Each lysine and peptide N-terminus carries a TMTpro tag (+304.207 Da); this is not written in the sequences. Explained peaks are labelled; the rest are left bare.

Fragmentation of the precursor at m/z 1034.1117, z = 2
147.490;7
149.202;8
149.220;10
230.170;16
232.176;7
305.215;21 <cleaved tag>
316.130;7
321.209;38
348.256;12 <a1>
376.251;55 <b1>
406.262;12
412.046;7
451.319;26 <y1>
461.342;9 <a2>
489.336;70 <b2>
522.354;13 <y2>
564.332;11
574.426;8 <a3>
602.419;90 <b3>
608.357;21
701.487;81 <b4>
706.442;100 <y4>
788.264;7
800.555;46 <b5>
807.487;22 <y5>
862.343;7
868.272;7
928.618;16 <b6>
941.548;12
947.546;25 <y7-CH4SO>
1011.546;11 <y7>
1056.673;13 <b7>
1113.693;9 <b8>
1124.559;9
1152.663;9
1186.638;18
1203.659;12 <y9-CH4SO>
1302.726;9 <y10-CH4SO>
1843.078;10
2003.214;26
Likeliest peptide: ALIVVQQGM(ox)TPSAK (99%)
Modifications: oxidation on M9 | Calculated mass: 2066.2055 Da | Precursor error: +1.6 ppm | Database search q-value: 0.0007 | Neutral mass: 2066.209 Da | Order not shown by the fragments: P11-S12

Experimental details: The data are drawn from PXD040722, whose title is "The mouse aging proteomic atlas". The sample derives from Mus musculus. Sample details: strain: C57BL/6J; genotype: wild type; mixed in run: ages 6, 15, 24 and 30 months. Proteins were proteolysed with trypsin. Instrument = Orbitrap Fusion Lumos.